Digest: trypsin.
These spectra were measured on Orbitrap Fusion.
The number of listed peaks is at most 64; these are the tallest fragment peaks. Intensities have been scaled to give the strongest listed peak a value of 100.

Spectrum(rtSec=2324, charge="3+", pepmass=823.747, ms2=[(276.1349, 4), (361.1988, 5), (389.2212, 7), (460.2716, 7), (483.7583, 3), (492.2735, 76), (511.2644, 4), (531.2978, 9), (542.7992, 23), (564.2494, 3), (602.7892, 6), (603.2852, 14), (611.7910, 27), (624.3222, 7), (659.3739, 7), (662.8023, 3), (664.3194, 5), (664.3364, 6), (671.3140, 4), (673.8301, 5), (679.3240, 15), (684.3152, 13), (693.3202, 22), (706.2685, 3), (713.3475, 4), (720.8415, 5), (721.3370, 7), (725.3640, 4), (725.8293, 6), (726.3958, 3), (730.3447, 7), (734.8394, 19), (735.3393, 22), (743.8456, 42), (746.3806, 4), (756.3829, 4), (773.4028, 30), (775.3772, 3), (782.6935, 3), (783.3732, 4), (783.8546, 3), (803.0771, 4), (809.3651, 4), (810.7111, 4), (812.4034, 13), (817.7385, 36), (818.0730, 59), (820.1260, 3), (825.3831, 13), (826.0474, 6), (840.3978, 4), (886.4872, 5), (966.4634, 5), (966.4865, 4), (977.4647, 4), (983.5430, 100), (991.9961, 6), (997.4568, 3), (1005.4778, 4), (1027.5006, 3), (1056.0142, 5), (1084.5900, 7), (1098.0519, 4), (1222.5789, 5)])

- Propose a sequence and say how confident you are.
  QFIKPQDYSDYTPINQAVWR (confident, 99%)

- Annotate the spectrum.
  y2 = 361.1988, y3 = 460.2716, y4 = 531.2978, y5 = 659.3739, y6 = 773.4028, y7 = 886.4872, y8 = 983.5430, y8++ = 492.2735, y9 = 1084.5900, y9++ = 542.7992, y10++ = 624.3222, y12++ = 725.3640, b2 = 276.1349, b3 = 389.2212, b10 = 1222.5789, b10++ = 611.7910, b11++ = 693.3202, b12++ = 743.8456, b17++ = 1005.4778, y6-NH3 = 756.3829, y8-NH3++ = 483.7583, b10-H2O++ = 602.7892, b10-NH3++ = 603.2852, b11-H2O++ = 684.3152, b12-H2O++ = 734.8394, b12-NH3++ = 735.3393, b13-H2O++ = 783.3732, b13-NH3++ = 783.8546, b14-NH3++ = 840.3978, precursor-H2O+++ = 817.7385, precursor-NH3+++ = 818.0730, internal PQDYSD = 706.2685

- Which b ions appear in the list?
  b2, b3, b10, b11, b12 and b17.

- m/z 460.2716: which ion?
  Ion y3 is the peak at m/z 460.2716: the last 3 residues (VWR), charge 1+.